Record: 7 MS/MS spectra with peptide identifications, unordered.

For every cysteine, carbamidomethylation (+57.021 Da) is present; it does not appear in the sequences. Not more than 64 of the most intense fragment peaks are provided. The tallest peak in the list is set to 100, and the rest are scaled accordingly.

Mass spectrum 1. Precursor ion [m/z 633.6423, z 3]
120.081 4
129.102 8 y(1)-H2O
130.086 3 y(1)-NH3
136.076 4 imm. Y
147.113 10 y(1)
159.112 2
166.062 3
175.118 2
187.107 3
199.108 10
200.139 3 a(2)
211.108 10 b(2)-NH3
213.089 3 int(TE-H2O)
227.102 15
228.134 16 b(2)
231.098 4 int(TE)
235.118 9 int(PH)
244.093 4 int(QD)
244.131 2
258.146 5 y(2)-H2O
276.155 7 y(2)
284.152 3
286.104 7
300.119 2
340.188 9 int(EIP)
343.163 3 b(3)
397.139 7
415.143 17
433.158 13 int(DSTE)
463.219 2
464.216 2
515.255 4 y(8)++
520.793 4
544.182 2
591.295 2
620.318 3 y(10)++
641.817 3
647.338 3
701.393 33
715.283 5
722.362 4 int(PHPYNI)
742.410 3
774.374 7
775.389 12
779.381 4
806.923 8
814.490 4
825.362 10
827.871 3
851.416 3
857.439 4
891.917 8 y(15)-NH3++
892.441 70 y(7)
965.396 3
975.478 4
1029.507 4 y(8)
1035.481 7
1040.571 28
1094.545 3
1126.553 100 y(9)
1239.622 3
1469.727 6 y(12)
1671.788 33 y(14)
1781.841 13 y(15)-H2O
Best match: VQDSTEIPHPYNIEEK
Confidence: very strong, 99%
Could also be: -
Share of listed intensity explained: 60%
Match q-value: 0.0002
Organism: Trichoplusia ni
Residues whose order the peaks leave open: V1-Q2, T5-E6, P10-E14

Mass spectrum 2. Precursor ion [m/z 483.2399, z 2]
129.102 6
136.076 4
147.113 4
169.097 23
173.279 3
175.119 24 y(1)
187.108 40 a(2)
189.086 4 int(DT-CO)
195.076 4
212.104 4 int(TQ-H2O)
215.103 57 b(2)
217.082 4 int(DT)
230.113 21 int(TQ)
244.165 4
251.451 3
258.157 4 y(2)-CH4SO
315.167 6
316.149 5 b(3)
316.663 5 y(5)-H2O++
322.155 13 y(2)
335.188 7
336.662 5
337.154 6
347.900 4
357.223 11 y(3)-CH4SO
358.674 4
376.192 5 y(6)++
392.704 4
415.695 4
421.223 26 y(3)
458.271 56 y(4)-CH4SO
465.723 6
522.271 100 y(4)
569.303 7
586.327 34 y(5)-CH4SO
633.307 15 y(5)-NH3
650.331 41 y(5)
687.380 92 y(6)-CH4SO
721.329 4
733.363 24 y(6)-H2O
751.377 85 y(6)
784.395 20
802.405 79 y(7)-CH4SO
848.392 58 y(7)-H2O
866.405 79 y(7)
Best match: VDTQTVM[+15.9949]R
Confidence: very strong, 99%
Could also be: -
Share of listed intensity explained: 87%
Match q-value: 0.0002
Organism: Trichoplusia ni
Residues whose order the peaks leave open: none

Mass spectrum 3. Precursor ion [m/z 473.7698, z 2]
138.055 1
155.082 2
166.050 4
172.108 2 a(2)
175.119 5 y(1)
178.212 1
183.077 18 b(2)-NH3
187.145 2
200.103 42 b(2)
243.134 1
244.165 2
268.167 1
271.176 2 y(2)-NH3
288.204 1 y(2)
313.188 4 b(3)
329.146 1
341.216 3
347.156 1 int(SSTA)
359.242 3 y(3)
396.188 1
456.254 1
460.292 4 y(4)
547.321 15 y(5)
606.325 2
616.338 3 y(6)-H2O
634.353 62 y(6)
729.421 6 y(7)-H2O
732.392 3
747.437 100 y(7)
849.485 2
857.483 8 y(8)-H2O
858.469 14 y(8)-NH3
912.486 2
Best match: AQLSSTALR
Confidence: very strong, 99%
Could also be: -
Share of listed intensity explained: 91%
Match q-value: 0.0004
Organism: Trichoplusia ni
Residues whose order the peaks leave open: A1-Q2

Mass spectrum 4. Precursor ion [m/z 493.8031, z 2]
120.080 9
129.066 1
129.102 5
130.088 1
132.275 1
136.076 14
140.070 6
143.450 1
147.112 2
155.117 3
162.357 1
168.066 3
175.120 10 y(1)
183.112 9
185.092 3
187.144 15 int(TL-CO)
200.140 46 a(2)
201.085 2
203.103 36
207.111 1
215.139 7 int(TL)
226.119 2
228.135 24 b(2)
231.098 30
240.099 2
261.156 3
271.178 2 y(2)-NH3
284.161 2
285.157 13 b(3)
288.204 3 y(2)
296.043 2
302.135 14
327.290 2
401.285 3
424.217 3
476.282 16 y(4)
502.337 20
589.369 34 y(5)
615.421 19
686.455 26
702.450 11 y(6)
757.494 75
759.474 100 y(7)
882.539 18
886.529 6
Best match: NLGILSTLR
Confidence: very strong, 99%
Could also be: -
Share of listed intensity explained: 46%
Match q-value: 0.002
Residues whose order the peaks leave open: N1-L2, S6-T7

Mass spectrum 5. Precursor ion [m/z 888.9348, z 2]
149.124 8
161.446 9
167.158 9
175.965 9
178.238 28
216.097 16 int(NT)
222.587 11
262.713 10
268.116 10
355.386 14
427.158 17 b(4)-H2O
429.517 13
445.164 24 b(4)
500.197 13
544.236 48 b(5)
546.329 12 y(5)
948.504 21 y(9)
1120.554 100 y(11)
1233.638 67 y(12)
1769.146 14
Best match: DNTNVIGDSEVSGTIQK
Confidence: strong, 90%
Could also be: -
Share of listed intensity explained: 67%
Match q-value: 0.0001
Organism: Trichoplusia ni
Residues whose order the peaks leave open: D1-N4, G7-D8, S9-S12, G13-K17

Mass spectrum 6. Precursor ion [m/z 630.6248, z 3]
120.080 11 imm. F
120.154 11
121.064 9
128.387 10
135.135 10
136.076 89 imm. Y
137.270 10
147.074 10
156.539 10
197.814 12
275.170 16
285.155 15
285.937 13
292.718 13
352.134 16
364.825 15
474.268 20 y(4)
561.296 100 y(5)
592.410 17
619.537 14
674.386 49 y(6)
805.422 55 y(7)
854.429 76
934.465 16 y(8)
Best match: STDVNEFYEMLSEIGR
Confidence: strong, 90%
Could also be: -
Share of listed intensity explained: 55%
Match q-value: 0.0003
Residues whose order the peaks leave open: S1-Y8, E13-R16

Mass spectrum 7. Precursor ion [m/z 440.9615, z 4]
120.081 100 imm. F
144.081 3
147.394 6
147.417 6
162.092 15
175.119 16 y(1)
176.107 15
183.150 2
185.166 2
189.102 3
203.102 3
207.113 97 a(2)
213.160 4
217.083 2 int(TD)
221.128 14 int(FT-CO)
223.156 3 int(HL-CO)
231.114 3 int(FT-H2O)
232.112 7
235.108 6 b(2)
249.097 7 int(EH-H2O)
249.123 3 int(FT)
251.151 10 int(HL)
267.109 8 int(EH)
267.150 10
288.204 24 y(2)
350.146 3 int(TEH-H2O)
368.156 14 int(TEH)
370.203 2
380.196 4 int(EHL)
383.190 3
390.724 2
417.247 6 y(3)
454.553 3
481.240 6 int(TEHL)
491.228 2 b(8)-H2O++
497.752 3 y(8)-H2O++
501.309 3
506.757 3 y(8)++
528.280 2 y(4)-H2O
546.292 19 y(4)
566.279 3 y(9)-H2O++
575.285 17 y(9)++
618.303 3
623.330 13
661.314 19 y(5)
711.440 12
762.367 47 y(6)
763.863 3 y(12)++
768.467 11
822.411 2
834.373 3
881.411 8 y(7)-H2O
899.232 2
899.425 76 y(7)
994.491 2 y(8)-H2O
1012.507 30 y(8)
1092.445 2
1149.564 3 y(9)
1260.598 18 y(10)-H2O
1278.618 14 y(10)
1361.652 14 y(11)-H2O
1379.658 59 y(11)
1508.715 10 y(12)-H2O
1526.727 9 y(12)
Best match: SFFTEHLHTDEEIR
Confidence: very strong, 99%
Could also be: -
Share of listed intensity explained: 83%
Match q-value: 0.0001
Residues whose order the peaks leave open: S1-F2

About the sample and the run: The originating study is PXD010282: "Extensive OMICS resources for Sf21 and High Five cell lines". The study covers Spodoptera frugiperda and Trichoplusia ni. enzyme=trypsin. The software merged each recognised isotope cluster into one peak at charge 1.